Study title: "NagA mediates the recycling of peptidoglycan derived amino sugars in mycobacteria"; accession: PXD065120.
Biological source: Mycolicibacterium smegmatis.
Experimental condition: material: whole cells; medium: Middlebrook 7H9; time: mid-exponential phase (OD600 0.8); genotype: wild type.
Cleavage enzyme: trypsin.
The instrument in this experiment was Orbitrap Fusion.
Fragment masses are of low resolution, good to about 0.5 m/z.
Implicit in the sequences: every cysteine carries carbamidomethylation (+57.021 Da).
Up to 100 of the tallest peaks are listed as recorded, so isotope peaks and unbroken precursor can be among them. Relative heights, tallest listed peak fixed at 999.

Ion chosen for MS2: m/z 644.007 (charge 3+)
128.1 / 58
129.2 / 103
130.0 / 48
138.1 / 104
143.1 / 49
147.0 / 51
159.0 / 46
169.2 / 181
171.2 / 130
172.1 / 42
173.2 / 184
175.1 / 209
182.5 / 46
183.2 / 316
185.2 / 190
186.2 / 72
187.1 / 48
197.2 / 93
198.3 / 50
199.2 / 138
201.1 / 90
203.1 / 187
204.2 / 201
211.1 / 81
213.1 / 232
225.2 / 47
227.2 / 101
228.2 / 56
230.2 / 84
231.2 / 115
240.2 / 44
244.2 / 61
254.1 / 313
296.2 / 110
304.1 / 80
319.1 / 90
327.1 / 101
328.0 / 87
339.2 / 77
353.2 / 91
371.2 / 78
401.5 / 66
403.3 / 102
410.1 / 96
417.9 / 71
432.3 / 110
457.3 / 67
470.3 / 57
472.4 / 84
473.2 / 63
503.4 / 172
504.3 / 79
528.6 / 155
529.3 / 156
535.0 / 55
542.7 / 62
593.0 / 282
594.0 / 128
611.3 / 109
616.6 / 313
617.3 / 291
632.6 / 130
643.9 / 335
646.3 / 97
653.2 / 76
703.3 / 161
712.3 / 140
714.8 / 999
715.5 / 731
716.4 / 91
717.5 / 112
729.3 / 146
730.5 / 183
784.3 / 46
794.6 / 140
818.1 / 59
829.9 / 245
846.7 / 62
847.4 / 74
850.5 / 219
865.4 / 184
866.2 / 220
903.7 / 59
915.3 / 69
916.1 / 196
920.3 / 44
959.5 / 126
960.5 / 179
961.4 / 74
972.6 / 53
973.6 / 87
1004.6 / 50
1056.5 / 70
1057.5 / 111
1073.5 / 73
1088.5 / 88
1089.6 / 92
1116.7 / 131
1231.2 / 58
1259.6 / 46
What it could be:
  VTAMVPVVLSDDAETARR, 99%
PTMs: none | Chemical formula: C81H140N24O28S | Bond coverage: 9 of 17 | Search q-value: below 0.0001
Ion assignments: y13 2+ or b14 2+ 714.8, b2-H2O 183.2, b3-H2O 254.1, y11 2+ 616.6, y15 2+ 829.9, y1 175.1, y17 2+ 916.1, a2 173.2, y16 2+ 865.4, y4 503.4, y6 703.3, y5 632.6, b4 403.3, b2 201.1, a3 244.2